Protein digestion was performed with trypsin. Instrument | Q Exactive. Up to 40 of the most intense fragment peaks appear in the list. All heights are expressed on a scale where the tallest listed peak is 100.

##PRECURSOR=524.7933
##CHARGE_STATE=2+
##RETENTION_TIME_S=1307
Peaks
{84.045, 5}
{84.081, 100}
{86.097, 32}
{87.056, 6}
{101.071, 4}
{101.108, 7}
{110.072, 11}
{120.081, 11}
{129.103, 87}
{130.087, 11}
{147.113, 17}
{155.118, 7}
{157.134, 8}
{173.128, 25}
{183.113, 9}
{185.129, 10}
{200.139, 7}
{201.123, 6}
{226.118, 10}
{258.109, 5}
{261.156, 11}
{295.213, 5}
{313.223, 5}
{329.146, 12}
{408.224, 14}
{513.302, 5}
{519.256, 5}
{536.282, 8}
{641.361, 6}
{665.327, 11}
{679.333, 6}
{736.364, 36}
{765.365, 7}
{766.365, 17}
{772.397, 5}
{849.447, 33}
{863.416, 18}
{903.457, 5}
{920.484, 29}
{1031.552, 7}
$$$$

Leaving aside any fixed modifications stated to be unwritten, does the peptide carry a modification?
No.

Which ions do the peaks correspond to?
147.113 y1 +K, 261.156 y2 +N, 408.224 y3 +F, 536.282 y4 +Q, 665.327 y5 +E, 736.364 y6 +A, 849.447 y7 +I, 920.484 y8 +A, 200.139 b2 +KA, 313.223 b3 +I, 513.302 b5 +AE, 641.361 b6 +Q, 129.103 y1-H2O, 130.087 y1-NH3, 519.256 y4-NH3, 903.457 y8-NH3, 183.113 b2-NH3, 295.213 b3-H2O, 101.108 a1, 157.134 int. AI-CO, 185.129 int. AI, 258.109 int. EQ, 329.146 int. AEQ, 84.045 immonium E-H2O, 84.081 immonium K-NH3, 86.097 immonium L/I, 87.056 immonium N, 101.071 immonium Q, 120.081 immonium F

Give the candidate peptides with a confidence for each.
KAIAEQFNK (confidence 0.99)

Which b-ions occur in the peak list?
b2, b3, b5 and b6.

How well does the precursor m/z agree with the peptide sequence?
The theoretical value, m/z 524.7929, yields a relative error of +0.7 ppm.

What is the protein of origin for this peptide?
DegT/DnrJ/EryC1/StrS aminotransferase family protein (spsC, A0A0B7GWZ4, Treponema phagedenis), residues 266 to 274.

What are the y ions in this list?
y1, y2, y3, y4, y5, y6, y7 and y8.